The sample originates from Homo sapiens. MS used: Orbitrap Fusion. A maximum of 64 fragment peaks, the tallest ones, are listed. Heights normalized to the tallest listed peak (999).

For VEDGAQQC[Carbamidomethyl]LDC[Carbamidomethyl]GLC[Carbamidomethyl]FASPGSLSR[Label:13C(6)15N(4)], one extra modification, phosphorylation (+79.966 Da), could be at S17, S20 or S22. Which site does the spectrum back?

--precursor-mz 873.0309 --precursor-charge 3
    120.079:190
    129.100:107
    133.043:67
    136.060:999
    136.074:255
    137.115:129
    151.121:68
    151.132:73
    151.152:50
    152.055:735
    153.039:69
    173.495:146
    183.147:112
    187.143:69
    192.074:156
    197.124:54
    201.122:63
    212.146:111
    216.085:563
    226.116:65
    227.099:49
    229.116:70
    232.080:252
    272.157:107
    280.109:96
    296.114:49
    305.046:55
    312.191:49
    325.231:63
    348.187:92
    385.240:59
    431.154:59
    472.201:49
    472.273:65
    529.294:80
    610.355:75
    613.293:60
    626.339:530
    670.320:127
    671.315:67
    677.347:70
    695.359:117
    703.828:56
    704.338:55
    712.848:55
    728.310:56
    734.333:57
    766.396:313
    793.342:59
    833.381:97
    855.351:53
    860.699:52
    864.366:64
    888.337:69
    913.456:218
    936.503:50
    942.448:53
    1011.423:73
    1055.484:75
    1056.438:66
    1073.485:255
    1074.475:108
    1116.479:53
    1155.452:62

Compatible with y4 at 472.273, y5 at 529.294 and y6 at 626.339: S17. Not compatible: S20. S17 accounts for y2 at 272.157, y5 at 529.294 and y6 at 626.339, which S22 cannot do. The modification resides on S17; written in full, VEDGAQQC[Carbamidomethyl]LDC[Carbamidomethyl]GLC[Carbamidomethyl]FAS[Phospho]PGSLSR[Label:13C(6)15N(4)].

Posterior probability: 99%
Ion assignments: 120.079 imm F, 133.043 imm C(cam), 201.122 a2, 229.116 b2, 272.157 y2, 348.187 y7-H3PO4++, 385.240 y3, 472.201 b5, 472.273 y4, 529.294 y5, 626.339 y6, 671.315 y12++, 695.359 y7-H3PO4, 728.310 b7, 766.396 y8-H3PO4, 793.342 y7, 864.366 y8, 888.337 b8, 913.456 y9-H3PO4, 1011.423 y9, 1073.485 y10-H3PO4, 1074.475 y10-H3PO4 13C, 1116.479 b10